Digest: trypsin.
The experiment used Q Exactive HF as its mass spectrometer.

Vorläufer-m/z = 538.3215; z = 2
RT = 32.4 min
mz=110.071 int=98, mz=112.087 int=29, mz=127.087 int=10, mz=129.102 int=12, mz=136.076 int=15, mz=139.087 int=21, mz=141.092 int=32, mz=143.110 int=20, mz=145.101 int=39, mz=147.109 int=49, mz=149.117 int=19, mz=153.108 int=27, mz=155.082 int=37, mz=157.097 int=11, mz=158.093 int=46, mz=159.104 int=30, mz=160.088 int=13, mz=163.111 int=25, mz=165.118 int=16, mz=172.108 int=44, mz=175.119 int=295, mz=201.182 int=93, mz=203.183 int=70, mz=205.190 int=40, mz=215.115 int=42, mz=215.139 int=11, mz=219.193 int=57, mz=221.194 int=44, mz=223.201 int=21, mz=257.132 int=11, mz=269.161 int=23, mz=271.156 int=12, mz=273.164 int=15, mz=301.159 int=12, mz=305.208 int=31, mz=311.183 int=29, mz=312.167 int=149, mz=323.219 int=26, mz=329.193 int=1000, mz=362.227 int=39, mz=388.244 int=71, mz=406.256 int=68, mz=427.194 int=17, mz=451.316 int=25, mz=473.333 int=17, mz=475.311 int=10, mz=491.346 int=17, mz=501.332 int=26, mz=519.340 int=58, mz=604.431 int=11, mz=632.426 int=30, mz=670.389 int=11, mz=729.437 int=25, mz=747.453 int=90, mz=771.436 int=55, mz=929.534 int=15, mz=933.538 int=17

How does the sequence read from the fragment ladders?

Precursor m/z 538.3215 at 2+ works out to 1074.628 Da neutral mass.

y series, C-terminal residue first, counted from water plus a proton (19.018):
y1 175.119: +156.101 = R
y3 329.193: +154.074 = a mass that would fit G + P
y? 670.389: +341.196 = unidentified residues
Intact peptide (MH+) less the final y ion: 405.25 = T with the terminal +304.21

The b ions, taken from the N-terminus, build up from a proton (1.007):
b1 406.256: +405.249 = T with the terminal +304.21
b2 519.340: +113.084 = L/I
b3 632.426: +113.086 = L/I
b4 747.453: +115.027 = D
How far from the last b ion to MH+ minus water? 310.17 = unidentified residues

Putting the steps together: [+304.2054]-TLLD{154.074}R. This is not a full sequence. L = Leu or Ile.

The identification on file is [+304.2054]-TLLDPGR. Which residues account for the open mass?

PG accounts for the 154.074 gap (calc. 154.074).
The whole peptide comes to 1074.634 Da, against 1074.628 measured.

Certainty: 90%
Fragment assignments: {"y3": 329.19, "y1": 175.12, "y3-NH3": 312.17, "b4": 747.45, "b1": 406.26, "b2": 519.34, "y1-NH3": 158.09, "y2-NH3": 215.12, "PG internal": 155.08, "b3": 632.43, "imm R-NH3": 112.09, "y3-H2O": 311.18, "b2-H2O": 501.33, "b4-H2O": 729.44, "y4-NH3": 427.19, "a2": 491.35, "y6": 670.39, "a3": 604.43, "PG-CO internal": 127.09}